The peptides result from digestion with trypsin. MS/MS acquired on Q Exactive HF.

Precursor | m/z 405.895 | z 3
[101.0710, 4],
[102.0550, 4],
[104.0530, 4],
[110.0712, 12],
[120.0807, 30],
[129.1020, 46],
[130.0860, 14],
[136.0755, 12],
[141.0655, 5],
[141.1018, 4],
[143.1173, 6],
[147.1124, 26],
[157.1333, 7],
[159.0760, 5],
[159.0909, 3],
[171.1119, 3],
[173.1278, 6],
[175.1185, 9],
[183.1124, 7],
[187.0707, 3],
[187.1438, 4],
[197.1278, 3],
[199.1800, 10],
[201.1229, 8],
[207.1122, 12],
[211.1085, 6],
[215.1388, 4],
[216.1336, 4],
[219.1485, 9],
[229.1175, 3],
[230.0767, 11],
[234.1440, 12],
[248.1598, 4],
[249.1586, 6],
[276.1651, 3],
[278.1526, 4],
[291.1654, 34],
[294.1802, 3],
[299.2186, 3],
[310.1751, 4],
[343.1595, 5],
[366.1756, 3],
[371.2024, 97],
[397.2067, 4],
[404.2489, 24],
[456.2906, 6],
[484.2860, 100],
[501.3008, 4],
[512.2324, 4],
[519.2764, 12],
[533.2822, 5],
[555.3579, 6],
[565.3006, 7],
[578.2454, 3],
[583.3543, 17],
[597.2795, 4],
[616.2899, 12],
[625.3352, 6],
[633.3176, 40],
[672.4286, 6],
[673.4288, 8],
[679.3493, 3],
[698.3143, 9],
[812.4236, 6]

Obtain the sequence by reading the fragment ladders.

Precursor m/z 405.895, charge 3+, neutral mass 1214.663 Da.

y series from the C-terminal end, starting value H2O + H+ (19.018):
y1 147.1124: +128.0946 = K
y2 234.1440: +87.0316 = S
y3 291.1654: +57.0214 = G
y4 404.2489: +113.0835 = L/I
y5 519.2764: +115.0275 = D
y6 633.3176: +114.0412 = N
Gap from the last y ion to MH+: 582.35 = an unresolved gap

Reading the b ions from the N-terminus, with a proton (1.007) as the start:
b 371.2024: +370.1951 = an unresolved gap
b 484.2860: +113.0836 = L/I
b 583.3543: +99.0683 = V
b 812.4236: +229.0693 = a gap that could be D + N

These singly charged ions give only part of the sequence: (370.1951 Da)LVNDLGSK. L is written for L/I.

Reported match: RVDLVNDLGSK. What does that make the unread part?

RVD accounts for the 370.1951 gap (calc. 370.196).
Its calculated mass is 1214.662 Da, and the precursor gives 1214.663.

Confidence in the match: confident, 99%
Matched peaks: 120.0807 = b2-NH3++, 129.1020 = y1-H2O, 130.0860 = y1-NH3, 143.1173 = internal LG-CO, 147.1124 = y1, 171.1119 = internal LG, 201.1229 = internal DL-CO, 216.1336 = y2-H2O, 229.1175 = internal DL, 230.0767 = internal ND, 234.1440 = y2, 291.1654 = y3, 343.1595 = internal NDL, 371.2024 = b3, 404.2489 = y4, 456.2906 = a4, 484.2860 = b4, 519.2764 = y5, 555.3579 = a5, 583.3543 = b5, 616.2899 = y6-NH3, 633.3176 = y6, 812.4236 = b7